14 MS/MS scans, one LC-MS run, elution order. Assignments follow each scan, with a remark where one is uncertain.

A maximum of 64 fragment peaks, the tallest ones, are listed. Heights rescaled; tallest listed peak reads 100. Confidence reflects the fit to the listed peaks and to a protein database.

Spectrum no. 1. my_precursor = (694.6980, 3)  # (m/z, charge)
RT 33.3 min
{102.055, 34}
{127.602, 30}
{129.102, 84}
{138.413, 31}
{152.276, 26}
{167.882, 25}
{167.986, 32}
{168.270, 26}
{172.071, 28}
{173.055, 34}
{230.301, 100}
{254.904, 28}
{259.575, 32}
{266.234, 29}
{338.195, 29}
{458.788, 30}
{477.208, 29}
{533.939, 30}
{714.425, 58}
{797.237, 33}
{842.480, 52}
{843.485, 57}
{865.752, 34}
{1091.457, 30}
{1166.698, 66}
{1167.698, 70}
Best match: DGNGEVTDKPVKQAQVQIR
Match probability: 0.60
Peaks accounted for: 1167.698 = y10 13C; 1166.698 = y10; 714.425 = y6; 843.485 = y7 13C; 842.480 = y7; 173.055 = b2; 102.055 = E immonium

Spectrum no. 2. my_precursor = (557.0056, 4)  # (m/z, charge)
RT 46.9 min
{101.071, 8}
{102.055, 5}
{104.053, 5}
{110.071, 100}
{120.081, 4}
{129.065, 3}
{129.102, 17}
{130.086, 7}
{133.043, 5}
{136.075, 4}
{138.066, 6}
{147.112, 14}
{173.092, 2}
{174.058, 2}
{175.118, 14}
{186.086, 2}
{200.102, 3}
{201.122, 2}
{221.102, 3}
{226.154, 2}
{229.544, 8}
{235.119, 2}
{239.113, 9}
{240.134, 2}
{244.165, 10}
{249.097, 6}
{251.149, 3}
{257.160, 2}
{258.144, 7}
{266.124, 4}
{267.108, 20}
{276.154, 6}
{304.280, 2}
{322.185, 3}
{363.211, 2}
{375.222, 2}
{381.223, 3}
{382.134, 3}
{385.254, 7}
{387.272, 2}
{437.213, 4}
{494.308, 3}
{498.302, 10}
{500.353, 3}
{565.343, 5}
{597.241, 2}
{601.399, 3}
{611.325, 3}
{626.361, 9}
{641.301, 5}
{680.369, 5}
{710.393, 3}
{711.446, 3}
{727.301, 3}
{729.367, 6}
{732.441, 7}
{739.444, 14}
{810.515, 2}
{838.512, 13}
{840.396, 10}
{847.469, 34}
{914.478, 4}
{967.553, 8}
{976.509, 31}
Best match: HQEFVHMYNAQC[+57.0215]DALHPK
Match probability: 0.99
Mods: carbamidomethylation on C12 | Molecular formula: C97H141N29O28S2 | Order taken from the database: H1-Q2, E3-V5, H6-Q11
Peaks accounted for: 110.071 = H immonium; 129.102 = y1-H2O; 147.112 = y1; 244.165 = y2; 840.396 = y7; 101.071 = Q immonium; 130.086 = y1-NH3; 249.097 = b2-NH3; 133.043 = C(cam) immonium; 104.053 = M immonium; 102.055 = E immonium; 680.369 = y6; 565.343 = y5; 641.301 = b5; 136.075 = Y immonium; 266.124 = b2; 437.213 = internal DALH; 120.081 = F immonium; 494.308 = y4; 322.185 = internal ALH; 381.223 = y3; 363.211 = y3-H2O; 226.154 = y2-H2O

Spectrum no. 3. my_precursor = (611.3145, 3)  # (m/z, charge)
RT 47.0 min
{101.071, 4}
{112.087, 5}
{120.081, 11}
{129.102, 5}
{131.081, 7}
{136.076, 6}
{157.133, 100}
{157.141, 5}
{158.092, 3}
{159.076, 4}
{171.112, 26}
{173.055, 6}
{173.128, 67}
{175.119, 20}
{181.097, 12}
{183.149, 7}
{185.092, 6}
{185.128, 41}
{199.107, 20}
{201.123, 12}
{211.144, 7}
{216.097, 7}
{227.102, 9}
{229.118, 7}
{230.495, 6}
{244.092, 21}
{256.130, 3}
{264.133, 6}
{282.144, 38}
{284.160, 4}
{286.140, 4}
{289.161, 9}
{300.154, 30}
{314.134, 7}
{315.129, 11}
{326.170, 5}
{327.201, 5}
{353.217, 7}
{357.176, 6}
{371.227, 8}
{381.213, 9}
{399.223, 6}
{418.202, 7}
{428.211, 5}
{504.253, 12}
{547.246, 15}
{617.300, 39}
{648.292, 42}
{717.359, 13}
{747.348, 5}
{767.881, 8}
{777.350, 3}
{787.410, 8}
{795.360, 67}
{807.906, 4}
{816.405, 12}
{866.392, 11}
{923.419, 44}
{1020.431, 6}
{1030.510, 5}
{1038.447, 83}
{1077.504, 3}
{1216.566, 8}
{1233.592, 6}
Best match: SLPTTVPESPNYRNTR
Match probability: 0.90
Mods: none | Molecular formula: C78H126N24O27 | Order taken from the database: S1-L2, T5-V6, P7-E8, S9-T15
Peaks accounted for: 173.128 = a2; 617.300 = y10++; 175.119 = y1; 717.359 = y12++; 504.253 = y8++; 816.405 = y14++; 201.123 = b2; 381.213 = b4-H2O; 371.227 = a4; 767.881 = y13++; 1216.566 = y10-NH3; 314.134 = internal PES; 136.076 = Y immonium; 399.223 = b4; 1233.592 = y10; 326.170 = internal VPE; 112.087 = R-NH3 immonium; 158.092 = y1-NH3
Apparently also in the isolation window: ALDGAFTEENR, 2+, precursor 611.79. Ions: 185.128 = b2; 289.161 = y2; 300.154 = b3; 357.176 = b4; 418.202 = y3; 428.211 = b5; 547.246 = y4; 648.292 = y5; 795.360 = y6; 866.392 = y7; 923.419 = y8; 1038.447 = y9

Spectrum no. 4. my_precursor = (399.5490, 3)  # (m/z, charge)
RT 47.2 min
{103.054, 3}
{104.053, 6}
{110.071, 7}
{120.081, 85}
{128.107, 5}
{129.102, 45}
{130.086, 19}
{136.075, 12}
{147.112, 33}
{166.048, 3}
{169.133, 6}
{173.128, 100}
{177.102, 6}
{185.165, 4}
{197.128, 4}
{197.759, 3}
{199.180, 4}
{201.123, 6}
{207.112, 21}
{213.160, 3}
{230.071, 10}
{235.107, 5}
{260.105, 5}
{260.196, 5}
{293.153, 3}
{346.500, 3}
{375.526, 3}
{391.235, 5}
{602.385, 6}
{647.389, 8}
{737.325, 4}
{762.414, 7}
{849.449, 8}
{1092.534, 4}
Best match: SLFSDKQMIK
Match probability: 0.99
Mods: none | Molecular formula: C53H89N13O16S | Order taken from the database: S1-L2, K6-Q7
Peaks accounted for: 173.128 = a2; 120.081 = F immonium; 129.102 = y1-H2O; 147.112 = y1; 207.112 = internal FS-CO; 130.086 = y1-NH3; 849.449 = y7; 647.389 = y5; 762.414 = y6; 201.123 = b2; 104.053 = M immonium; 260.196 = y2; 235.107 = internal FS; 260.105 = internal QM; 391.235 = y3

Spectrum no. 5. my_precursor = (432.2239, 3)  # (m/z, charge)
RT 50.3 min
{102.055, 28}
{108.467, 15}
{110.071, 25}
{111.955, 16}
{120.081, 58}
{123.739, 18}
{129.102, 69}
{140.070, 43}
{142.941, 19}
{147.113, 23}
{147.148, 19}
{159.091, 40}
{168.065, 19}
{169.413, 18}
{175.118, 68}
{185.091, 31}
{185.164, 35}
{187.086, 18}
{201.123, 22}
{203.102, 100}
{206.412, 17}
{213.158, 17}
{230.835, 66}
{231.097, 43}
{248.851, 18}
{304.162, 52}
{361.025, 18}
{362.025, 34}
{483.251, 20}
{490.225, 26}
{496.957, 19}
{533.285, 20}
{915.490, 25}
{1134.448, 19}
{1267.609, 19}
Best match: TTTTNSKREEK
Match probability: 0.60
Peaks accounted for: 203.102 = b2; 129.102 = y1-H2O; 185.091 = b2-H2O; 102.055 = E immonium; 147.113 = y1

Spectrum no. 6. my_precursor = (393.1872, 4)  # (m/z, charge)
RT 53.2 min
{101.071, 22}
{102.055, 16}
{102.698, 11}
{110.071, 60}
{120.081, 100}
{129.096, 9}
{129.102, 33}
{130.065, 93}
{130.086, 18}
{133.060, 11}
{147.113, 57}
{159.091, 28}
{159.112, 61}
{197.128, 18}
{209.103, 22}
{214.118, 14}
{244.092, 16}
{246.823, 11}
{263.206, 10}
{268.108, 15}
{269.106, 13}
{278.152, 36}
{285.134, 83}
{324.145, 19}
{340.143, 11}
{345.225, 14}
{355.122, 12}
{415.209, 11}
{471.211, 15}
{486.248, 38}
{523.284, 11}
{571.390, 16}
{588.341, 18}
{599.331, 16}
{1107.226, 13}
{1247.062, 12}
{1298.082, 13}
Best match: FHWEQDQIAHMK
Match probability: 0.99
Mods: none | Molecular formula: C71H100N20O19S | Order taken from the database: F1-H2, E4-Q7
Peaks accounted for: 120.081 = F immonium; 285.134 = b2; 110.071 = H immonium; 147.113 = y1; 486.248 = y4; 278.152 = y2; 129.102 = y1-H2O; 159.091 = W immonium; 101.071 = Q immonium; 209.103 = internal AH; 324.145 = internal HW; 130.086 = y1-NH3; 244.092 = internal QD; 599.331 = y5; 102.055 = E immonium; 471.211 = b3; 269.106 = internal HM; 340.143 = internal AHM; 415.209 = y3

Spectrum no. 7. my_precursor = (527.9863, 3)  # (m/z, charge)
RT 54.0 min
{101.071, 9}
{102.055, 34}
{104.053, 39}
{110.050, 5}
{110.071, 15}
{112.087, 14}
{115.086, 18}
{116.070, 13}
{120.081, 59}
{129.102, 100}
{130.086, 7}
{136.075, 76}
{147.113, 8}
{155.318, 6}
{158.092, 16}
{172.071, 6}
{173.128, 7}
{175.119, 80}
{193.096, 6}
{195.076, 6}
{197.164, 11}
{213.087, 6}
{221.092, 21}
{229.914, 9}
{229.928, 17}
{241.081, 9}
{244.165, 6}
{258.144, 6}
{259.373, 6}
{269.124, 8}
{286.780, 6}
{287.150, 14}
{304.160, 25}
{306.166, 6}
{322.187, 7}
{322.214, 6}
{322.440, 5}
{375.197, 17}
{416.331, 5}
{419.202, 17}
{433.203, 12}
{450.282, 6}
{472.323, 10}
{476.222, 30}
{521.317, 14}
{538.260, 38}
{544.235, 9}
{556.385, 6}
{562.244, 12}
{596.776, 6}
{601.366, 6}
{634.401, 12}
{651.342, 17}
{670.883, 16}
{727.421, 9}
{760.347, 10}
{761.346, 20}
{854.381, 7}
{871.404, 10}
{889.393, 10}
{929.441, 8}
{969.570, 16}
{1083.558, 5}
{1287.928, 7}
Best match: KLSQRPTVAELLAR
Match probability: 0.90
Mods: none | Molecular formula: C69H124N22O20 | Order taken from the database: S3-R5, P6-A9, L11-A13
Peaks accounted for: 175.119 = y1; 102.055 = E immonium; 158.092 = y1-NH3; 670.883 = y12++; 969.570 = y9; 112.087 = R-NH3 immonium; 472.323 = y4; 727.421 = y13++; 101.071 = Q immonium; 601.366 = y5

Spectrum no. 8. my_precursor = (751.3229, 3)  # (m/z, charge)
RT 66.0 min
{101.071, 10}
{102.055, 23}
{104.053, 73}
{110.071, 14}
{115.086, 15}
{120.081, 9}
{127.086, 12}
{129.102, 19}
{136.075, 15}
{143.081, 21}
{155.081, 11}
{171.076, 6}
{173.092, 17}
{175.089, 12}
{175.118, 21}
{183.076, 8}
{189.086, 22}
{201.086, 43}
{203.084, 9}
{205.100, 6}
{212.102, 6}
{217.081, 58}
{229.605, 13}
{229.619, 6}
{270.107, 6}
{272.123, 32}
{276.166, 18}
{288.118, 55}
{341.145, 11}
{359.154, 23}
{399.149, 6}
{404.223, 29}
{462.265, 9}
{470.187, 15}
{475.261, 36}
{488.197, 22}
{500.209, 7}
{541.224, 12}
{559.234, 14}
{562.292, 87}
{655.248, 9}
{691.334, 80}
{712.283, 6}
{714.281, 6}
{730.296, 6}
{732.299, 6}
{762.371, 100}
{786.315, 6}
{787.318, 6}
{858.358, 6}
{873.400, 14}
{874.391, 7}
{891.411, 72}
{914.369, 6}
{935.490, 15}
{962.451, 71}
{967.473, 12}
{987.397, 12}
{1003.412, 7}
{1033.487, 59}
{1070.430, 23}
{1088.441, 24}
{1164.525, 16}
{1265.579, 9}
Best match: SEAAEAGNGAETMAAEAESAQTR
Match probability: 0.90
Mods: none | Molecular formula: C87H142N28O40S | Order taken from the database: S1-E2, G7-N8
Peaks accounted for: 762.371 = y7; 562.292 = y5; 691.334 = y6; 104.053 = M immonium; 891.411 = y8; 962.451 = y9; 1033.487 = y10; 217.081 = b2; 288.118 = b3; 201.086 = internal EA; 475.261 = y4; 272.123 = internal EAA; 404.223 = y3; 1088.441 = b12; 102.055 = E immonium; 1070.430 = b12-H2O; 359.154 = b4; 189.086 = a2; 488.197 = b5; 175.118 = y1; 143.081 = internal AA; 276.166 = y2; 173.092 = internal EA-CO; 1164.525 = y11; 470.187 = b5-H2O; 115.086 = internal AA-CO; 559.234 = b6; 873.400 = y8-H2O; 987.397 = b11; 175.089 = internal MA-CO; 541.224 = b6-H2O; 341.145 = b4-H2O; 101.071 = Q immonium; 1265.579 = y12; 203.084 = internal MA; 183.076 = internal EA-H2O; 874.391 = y8-NH3; 858.358 = b10; 787.318 = b9; 712.283 = b8-H2O; 270.107 = b3-H2O; 229.619 = y4-NH3++; 730.296 = b8

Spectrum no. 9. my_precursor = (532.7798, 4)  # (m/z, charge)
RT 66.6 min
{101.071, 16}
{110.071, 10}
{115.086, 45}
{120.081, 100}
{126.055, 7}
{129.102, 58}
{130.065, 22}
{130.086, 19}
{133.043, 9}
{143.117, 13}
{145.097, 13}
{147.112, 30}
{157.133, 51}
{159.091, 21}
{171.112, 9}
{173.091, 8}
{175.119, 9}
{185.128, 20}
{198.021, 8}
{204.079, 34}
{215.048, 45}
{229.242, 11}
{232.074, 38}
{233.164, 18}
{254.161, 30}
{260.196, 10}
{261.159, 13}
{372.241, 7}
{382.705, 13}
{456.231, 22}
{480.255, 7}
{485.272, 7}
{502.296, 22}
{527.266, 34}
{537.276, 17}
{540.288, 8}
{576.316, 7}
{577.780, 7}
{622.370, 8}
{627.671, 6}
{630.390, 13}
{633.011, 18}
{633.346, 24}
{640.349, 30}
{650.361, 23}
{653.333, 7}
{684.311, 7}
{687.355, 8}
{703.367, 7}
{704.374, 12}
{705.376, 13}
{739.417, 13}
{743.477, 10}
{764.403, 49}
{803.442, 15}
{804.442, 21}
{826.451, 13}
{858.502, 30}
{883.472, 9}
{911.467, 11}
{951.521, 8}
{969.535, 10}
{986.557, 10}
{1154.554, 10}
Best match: AC[+57.0215]PRPEGLNFQDLKNQLK
Match probability: 0.90
Mods: carbamidomethylation on C2 | Molecular formula: C92H150N28O28S | Order taken from the database: A1-C2, P3-F10, N15-Q16
Peaks accounted for: 120.081 = F immonium; 129.102 = y1-H2O; 232.074 = b2; 204.079 = a2; 858.502 = y7; 147.112 = y1; 633.346 = y16+++ 13C; 650.361 = internal PRPEGL; 502.296 = y4; 130.086 = y1-NH3; 633.011 = y16+++; 537.276 = internal PRPEG; 101.071 = Q immonium; 630.390 = y5; 743.477 = y6; 260.196 = y2; 969.535 = y8-NH3; 986.557 = y8; 133.043 = C(cam) immonium; 684.311 = b12-H2O++; 480.255 = internal PRPE; 372.241 = y6++; 485.272 = y4-NH3
Apparently also in the isolation window: ALAVNPRDPPSWSVLAGHSR, 4+, precursor 533.29. Ions: 175.119 = y1; 185.128 = b2; 456.231 = y4; 527.266 = y5; 640.349 = y6; 739.417 = y7; 826.451 = y8

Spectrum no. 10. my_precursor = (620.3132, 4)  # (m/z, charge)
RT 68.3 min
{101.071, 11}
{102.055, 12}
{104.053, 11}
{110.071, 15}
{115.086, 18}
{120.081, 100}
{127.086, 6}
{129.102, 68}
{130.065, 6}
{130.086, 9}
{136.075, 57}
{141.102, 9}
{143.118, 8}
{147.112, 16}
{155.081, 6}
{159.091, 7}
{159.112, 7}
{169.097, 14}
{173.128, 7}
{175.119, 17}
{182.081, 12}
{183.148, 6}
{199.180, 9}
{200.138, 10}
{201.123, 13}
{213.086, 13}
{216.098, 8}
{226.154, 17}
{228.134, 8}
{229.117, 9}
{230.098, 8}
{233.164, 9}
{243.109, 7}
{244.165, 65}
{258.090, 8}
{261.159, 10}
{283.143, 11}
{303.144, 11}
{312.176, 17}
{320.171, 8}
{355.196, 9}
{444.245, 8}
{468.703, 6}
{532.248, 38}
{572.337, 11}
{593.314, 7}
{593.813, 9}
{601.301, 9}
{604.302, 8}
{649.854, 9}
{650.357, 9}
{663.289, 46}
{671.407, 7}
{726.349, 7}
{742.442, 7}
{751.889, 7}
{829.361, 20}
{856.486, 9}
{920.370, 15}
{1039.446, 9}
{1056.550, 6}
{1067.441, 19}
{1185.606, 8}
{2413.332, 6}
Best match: YRPDMPC[+57.0215]FLLSNQNAVKAEPK
Match probability: 0.99
Mods: carbamidomethylation on C7 | Molecular formula: C109H172N30O32S2 | Order taken from the database: Y1-R2, P3-D4, P6-C7, S11-Q13, A18-E19
Peaks accounted for: 120.081 = F immonium; 129.102 = y1-H2O; 244.165 = y2; 136.075 = Y immonium; 663.289 = b5; 532.248 = b4; 1067.441 = b8; 226.154 = y2-H2O; 147.112 = y1; 920.370 = b7; 201.123 = internal LS; 213.086 = internal PD; 102.055 = E immonium; 572.337 = y5; 101.071 = Q immonium; 303.144 = b2-NH3; 104.053 = M immonium; 261.159 = internal FL; 200.138 = internal KA; 233.164 = internal FL-CO; 856.486 = y8; 355.196 = y3-H2O; 650.357 = y12++ 13C; 130.086 = y1-NH3; 1039.446 = a8; 649.854 = y12++; 593.813 = y11++ 13C; 258.090 = internal PC[+57.0215]; 444.245 = y4; 1185.606 = y11; 320.171 = b2; 671.407 = y6; 173.128 = internal LS-CO; 243.109 = internal NQ; 742.442 = y7; 593.314 = y11++

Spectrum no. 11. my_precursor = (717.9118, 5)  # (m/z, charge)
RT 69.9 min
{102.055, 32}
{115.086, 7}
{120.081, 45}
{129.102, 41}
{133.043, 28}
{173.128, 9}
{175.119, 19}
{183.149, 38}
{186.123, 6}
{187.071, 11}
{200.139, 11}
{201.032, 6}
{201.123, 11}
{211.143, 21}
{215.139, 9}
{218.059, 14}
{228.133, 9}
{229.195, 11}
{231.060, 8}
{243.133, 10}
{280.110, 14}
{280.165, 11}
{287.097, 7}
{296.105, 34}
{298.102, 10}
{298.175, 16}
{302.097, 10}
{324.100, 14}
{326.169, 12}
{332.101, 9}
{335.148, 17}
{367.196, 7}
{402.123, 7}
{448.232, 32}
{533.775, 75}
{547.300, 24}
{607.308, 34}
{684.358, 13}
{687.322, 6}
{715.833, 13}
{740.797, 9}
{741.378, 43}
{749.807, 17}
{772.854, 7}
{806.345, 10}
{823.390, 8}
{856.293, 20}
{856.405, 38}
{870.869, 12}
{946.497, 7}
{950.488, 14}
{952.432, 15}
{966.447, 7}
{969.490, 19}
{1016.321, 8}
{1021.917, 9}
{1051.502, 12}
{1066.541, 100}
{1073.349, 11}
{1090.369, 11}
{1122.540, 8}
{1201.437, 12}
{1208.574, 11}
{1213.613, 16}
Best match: C[+57.0215]YKC[+57.0215]EDC[+57.0215]GKPLSIEADDNGC[+57.0215]FPLDGHVLC[+57.0215]R
Match probability: 0.99
Mods: carbamidomethylation on C1, carbamidomethylation on C4, carbamidomethylation on C7, carbamidomethylation on C20 and carbamidomethylation on C29 | Molecular formula: C148H229N43O51S5 | Order taken from the database: C1-Y2, K3-D6, P10-S12, A15-D17
Peaks accounted for: 1066.541 = y9; 533.775 = y9++; 120.081 = F immonium; 741.378 = y6; 856.405 = y7; 183.149 = internal PL-CO; 296.105 = a2; 607.308 = y10++; 448.232 = y3; 102.055 = E immonium; 133.043 = a1; 547.300 = y4; 211.143 = internal PL; 856.293 = b6; 969.490 = y8; 175.119 = y1; 335.148 = y2; 749.807 = b12++; 298.175 = internal PLS; 1213.613 = y10; 324.100 = b2; 218.059 = internal C[+57.0215]G; 684.358 = y5; 715.833 = y12++; 326.169 = internal PLD; 1201.437 = b9; 870.869 = b14++; 280.165 = internal PLS-H2O; 187.071 = internal AD; 1073.349 = b8; 201.123 = internal LS; 243.133 = internal IE; 298.102 = b4-NH3++; 302.097 = internal ADD; 806.345 = b13++; 173.128 = internal LS-CO; 740.797 = b12-H2O++; 215.139 = internal IE-CO; 332.101 = internal NGC[+57.0215]; 231.060 = internal DD; 1016.321 = b7; 402.123 = internal DDNG; 287.097 = internal DNG; 772.854 = y13++; 687.322 = y11++; 186.123 = internal GK

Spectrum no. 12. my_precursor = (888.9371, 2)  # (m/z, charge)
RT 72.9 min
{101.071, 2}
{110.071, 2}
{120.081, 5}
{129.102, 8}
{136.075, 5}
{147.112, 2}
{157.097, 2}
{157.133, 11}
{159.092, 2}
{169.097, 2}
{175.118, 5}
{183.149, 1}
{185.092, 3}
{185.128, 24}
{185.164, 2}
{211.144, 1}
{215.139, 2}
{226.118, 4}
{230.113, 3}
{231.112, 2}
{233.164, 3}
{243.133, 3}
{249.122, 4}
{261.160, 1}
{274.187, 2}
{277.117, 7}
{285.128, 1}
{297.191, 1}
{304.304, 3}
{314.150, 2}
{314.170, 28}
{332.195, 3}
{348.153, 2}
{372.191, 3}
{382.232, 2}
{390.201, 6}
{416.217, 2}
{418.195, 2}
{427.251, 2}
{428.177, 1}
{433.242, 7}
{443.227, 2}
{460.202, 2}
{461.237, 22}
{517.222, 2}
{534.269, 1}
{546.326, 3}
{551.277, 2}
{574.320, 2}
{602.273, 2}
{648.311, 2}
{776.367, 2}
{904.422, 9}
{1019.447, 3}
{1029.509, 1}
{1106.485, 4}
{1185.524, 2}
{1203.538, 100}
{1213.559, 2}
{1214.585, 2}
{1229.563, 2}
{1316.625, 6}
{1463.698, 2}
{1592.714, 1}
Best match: ALEFIPSDQQNEMVR
Match probability: 0.99
Mods: none | Molecular formula: C76H121N21O26S | Order taken from the database: A1-L2, E12-M13
Peaks accounted for: 1203.538 = y10; 314.170 = b3; 185.128 = b2; 461.237 = b4; 157.133 = a2; 904.422 = y7; 277.117 = internal EF; 433.242 = a4; 390.201 = internal LEF; 1316.625 = y11; 175.118 = y1; 120.081 = F immonium; 249.122 = internal EF-CO; 1106.485 = y9; 546.326 = a5; 372.191 = internal LEF-H2O; 243.133 = internal LE; 1019.447 = y8; 233.164 = internal FI-CO; 185.092 = internal PS; 1185.524 = y10-H2O; 443.227 = b4-H2O; 602.273 = y10++; 1463.698 = y12; 101.071 = Q immonium; 776.367 = y6; 648.311 = y5; 274.187 = y2; 215.139 = internal LE-CO; 574.320 = b5; 157.097 = internal PS-CO; 183.149 = internal IP-CO; 1592.714 = y13; 534.269 = y4; 261.160 = internal FI; 211.144 = internal IP; 428.177 = internal PSDQ

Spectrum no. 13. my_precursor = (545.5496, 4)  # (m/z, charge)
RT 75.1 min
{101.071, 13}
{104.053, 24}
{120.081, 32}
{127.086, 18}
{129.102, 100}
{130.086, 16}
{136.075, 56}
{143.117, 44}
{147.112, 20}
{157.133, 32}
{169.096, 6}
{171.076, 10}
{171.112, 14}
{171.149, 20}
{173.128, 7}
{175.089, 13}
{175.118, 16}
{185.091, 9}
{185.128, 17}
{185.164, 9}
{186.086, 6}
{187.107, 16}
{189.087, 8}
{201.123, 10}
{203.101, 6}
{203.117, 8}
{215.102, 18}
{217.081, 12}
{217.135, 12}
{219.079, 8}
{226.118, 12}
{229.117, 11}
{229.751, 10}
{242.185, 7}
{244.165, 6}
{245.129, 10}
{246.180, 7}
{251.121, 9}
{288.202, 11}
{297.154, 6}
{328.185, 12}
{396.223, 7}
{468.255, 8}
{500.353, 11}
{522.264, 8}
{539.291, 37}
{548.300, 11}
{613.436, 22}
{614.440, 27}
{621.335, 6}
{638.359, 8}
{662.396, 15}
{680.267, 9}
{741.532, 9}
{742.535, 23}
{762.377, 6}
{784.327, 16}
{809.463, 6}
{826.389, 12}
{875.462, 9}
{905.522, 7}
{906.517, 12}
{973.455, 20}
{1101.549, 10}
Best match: KNPQAVLDVLKFYDSNTVK
Match probability: 0.99
Mods: none | Molecular formula: C99H159N25O30 | Order taken from the database: K1-Q4, L7-L10, Y13-D14, S15-T17
Peaks accounted for: 129.102 = y1-H2O; 136.075 = Y immonium; 539.291 = b5; 120.081 = F immonium; 973.455 = y8; 147.112 = y1; 130.086 = y1-NH3; 101.071 = Q immonium; 328.185 = internal VLD; 826.389 = y7; 226.118 = b2-NH3; 548.300 = y5; 1101.549 = y9; 638.359 = b6; 468.255 = b4; 522.264 = b5-NH3; 396.223 = internal PQAV; 246.180 = y2; 621.335 = b6-NH3; 297.154 = internal PQA

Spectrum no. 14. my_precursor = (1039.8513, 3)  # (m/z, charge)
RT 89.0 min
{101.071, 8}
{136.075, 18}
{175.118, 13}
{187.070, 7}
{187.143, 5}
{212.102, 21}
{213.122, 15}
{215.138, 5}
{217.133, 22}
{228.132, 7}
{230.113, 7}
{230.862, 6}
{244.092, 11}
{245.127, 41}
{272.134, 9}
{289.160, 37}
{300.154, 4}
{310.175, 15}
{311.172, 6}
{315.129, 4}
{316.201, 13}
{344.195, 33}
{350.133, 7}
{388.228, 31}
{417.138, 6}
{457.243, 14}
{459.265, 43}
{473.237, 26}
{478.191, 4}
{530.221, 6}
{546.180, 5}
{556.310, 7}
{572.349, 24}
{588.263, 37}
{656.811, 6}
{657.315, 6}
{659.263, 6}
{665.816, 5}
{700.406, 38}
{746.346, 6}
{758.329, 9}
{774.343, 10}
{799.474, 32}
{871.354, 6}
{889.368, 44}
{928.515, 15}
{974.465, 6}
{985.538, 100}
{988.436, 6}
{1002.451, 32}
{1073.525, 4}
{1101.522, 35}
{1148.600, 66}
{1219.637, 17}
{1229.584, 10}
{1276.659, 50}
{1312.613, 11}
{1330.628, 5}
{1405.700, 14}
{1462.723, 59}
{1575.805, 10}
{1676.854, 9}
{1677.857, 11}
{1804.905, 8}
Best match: [+42.0106]-AVPFVEDWDLVQTLGEGAYGEVQLAVNR
Match probability: 0.99
Mods: acetylation on the N-terminus | Molecular formula: C141H213N35O45 | Order taken from the database: A1-V2, E6-V11
Peaks accounted for: 985.538 = y9; 1148.600 = y10; 1462.723 = y14; 1276.659 = y12; 459.265 = y4; 245.127 = internal PF; 700.406 = y6; 588.263 = internal PFVED; 289.160 = y2; 344.195 = internal VPF; 799.474 = y7; 388.228 = y3; 473.237 = internal PFVE; 572.349 = y5; 217.133 = internal PF-CO; 212.102 = internal QT-H2O; 136.075 = Y immonium; 1219.637 = y11; 928.515 = y8; 310.175 = b3; 213.122 = b2; 1405.700 = y13; 457.243 = b4; 175.118 = y1; 244.092 = internal GEG; 1677.857 = y16 13C; 1575.805 = y15; 774.343 = internal PFVEDW; 1676.854 = y16; 272.134 = y2-NH3; 1804.905 = y17; 101.071 = Q immonium; 228.132 = internal VQ; 350.133 = internal YGE; 230.113 = internal QT; 187.070 = internal GE; 556.310 = b5; 417.138 = internal DWD; 530.221 = internal VEDW; 187.143 = internal TL-CO; 215.138 = internal TL; 546.180 = internal EDWD; 300.154 = internal LGE; 315.129 = internal GEGA

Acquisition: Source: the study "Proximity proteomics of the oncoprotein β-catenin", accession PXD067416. Source species: Homo sapiens. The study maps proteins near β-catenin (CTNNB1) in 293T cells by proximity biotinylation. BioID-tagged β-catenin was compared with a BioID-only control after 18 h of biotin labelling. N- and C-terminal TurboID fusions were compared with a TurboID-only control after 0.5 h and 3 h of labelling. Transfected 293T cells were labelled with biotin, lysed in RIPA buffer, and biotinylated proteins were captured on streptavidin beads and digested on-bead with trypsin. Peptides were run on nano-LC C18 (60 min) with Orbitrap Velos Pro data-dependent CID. Experimental condition: strain: HEK293T; material: cells, streptavidin pull-down of biotinylated proteins; treatment: biotin; dose: 500 µM biotin; time: 3 h biotin labelling; medium: DMEM with 10% fetal bovine serum. The enzyme used for digestion was trypsin. Note that the data were acquired on LTQ Orbitrap Velos with HCD fragmentation.